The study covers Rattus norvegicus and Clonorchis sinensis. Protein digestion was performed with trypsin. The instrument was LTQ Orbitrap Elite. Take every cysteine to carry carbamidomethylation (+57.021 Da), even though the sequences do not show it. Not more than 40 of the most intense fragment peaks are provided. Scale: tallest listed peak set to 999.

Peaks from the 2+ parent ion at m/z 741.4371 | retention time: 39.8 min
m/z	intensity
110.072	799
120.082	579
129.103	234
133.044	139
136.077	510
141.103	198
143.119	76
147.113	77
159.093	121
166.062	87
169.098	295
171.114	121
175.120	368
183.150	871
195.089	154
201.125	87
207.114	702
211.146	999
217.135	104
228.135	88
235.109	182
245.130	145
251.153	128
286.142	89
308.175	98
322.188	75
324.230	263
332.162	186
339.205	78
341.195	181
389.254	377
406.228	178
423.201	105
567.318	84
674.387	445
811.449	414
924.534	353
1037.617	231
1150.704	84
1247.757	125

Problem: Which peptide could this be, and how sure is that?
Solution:
1) SFPIILHGLDTIR, near certain

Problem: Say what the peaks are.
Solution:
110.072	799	H immonium
120.082	579	F immonium
129.103	234	?
133.044	139	?
136.077	510	?
141.103	198	?
143.119	76	internal-GL-CO
147.113	77	?
159.093	121	?
166.062	87	?
169.098	295	?
171.114	121	internal-GL
175.120	368	y1
183.150	871	internal-PI-CO
195.089	154	internal-HG
201.125	87	?
207.114	702	a2
211.146	999	internal-PI
217.135	104	internal-FP-CO
228.135	88	?
235.109	182	b2
245.130	145	internal-FP
251.153	128	internal-LH
286.142	89	internal-GLD
308.175	98	internal-LHG
322.188	75	?
324.230	263	internal-PII
332.162	186	b3
339.205	78	?
341.195	181	?
389.254	377	y3
406.228	178	y7++
423.201	105	internal-HGLD
567.318	84	?
674.387	445	y6
811.449	414	y7
924.534	353	y8
1037.617	231	y9
1150.704	84	y10
1247.757	125	y11

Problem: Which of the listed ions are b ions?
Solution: b2 and b3.

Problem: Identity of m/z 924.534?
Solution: At m/z 924.534: y8, corresponding to the last 8 residues (LHGLDTIR), charge 1+.

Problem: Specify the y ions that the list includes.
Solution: y1, y3, y6, y7, y8, y9, y10 and y11.